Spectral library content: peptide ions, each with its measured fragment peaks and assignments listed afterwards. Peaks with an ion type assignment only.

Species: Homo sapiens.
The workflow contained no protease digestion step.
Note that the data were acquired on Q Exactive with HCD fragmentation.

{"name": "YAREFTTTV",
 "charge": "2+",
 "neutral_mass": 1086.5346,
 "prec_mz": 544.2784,
 "mass_to_charge": [118.087, 120.082, 136.077, 201.125, 207.114, 219.135, 476.733, 667.324, 740.377, 750.363, 768.373, 841.426, 851.411, 869.422, 942.475, 952.461, 970.473],
 "height": [0.577, 0.726, 1.000, 0.209, 0.117, 0.712, 0.166, 0.234, 0.147, 0.208, 0.423, 0.298, 0.597, 0.594, 0.183, 0.200, 0.216],
 "label": ["y1", "immonium F", "immonium Y", "y2-18", "a2", "y2", "b8-18^2+", "b5", "a6", "b6-18", "b6", "a7", "b7-18", "b7", "a8", "b8-18", "b8"]}
Conf.: 98%